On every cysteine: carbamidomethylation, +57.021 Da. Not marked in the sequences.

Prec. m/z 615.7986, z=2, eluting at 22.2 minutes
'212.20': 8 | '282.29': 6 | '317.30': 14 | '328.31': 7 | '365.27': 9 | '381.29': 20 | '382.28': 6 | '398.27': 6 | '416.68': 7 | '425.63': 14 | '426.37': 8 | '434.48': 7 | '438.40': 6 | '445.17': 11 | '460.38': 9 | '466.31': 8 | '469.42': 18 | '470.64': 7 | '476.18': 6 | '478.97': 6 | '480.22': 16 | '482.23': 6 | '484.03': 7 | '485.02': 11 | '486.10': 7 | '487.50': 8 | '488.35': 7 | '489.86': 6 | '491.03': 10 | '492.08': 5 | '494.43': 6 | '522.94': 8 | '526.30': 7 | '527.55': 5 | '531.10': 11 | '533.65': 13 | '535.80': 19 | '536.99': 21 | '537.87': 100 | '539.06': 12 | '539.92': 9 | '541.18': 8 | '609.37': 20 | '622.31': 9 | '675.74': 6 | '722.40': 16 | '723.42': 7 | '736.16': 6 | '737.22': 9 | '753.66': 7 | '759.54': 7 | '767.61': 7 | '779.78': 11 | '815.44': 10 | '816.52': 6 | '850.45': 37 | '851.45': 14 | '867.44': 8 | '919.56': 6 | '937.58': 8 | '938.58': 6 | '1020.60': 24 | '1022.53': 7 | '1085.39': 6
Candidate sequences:
1. AHREDLQSM[Oxidation]K 99%
Chemical formula: C49H83N17O18S | Monoisotopic mass: 1229.5823 Da | Precursor mass error: +0.3 ppm | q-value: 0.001 | Source protein: GTPase HflX (hflX, Q6MIB6) | Position in protein: 455-464 | Species: Bdellovibrio bacteriovorus | Order not shown by the fragments: A1-H2, M9-K10
Labelled peaks:
365.27  b3
381.29  y3
382.28  y3 isotope
466.31  a4
469.42  b8++
476.18  b4-H2O
494.43  b4
609.37  b5
622.31  y5
722.40  b6
723.42  b6 isotope
737.22  y6
850.45  b7
851.45  b7 isotope
919.56  b8-H2O
937.58  b8
938.58  b8 isotope
1022.53  y8

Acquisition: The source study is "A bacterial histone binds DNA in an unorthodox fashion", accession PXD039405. Conditions of this sample: organism: Bdellovibrio bacteriovorus; material: cells; extract: sucrose gradient top fraction (soluble cytosolic proteins); method: LTQ Orbitrap Velos, CID, 120 min stepped gradient. Proteins were digested with trypsin. Peptides were fragmented with CID. Fragment tolerance: 0.5 m/z.